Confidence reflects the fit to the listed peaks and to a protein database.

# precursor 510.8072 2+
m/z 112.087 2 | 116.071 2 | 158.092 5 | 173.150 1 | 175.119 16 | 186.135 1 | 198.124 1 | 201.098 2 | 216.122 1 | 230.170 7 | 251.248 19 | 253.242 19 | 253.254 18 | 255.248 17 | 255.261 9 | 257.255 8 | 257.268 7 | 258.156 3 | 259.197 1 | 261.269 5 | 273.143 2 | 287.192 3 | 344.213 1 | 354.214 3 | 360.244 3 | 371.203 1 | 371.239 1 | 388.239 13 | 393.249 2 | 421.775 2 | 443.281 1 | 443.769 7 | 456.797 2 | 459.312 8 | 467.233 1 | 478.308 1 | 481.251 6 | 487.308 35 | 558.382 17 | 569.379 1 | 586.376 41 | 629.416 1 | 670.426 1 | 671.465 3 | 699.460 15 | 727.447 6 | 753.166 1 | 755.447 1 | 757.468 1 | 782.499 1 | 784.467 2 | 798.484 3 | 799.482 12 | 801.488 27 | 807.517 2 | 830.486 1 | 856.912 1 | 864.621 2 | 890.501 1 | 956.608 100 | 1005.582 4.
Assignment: [TMT6plex]-GTVVLM[Oxidation]R
Confidence in the match: almost certain, 98%
Other contenders: -
Elemental formula: C41[13C]4H82N11[15N]O12S
Precursor error: -0.2 ppm
Intensity explained: 37%
Bonds covered: 6 of 6
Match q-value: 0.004
Neutral mass: 1019.600 Da
Stretches of unproven order: none
Annotation: b4 586.376, b3 487.308, a4 558.382, y1 175.119, b5 699.460, b2 388.239, a3 459.312, cleaved tag 230.170, y1-NH3 158.092, a5 671.465, b1 287.192, y2-CH4SO 258.156, a2 360.244, imm R-NH3 112.087, y5-CH4SO 569.379, a1 259.197, b6-CH4SO 782.499, y3-CH4SO 371.239, y6-CH4SO 670.426

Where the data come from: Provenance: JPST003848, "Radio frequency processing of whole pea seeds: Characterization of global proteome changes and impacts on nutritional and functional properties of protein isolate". The sample was obtained from Lathyrus oleraceus subsp. oleraceus. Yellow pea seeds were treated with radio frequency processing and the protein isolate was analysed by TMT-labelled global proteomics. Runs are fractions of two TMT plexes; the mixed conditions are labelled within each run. Experimental condition: material: seed protein isolate. The proteins underwent trypsin digestion. Analysis was carried out on Q Exactive.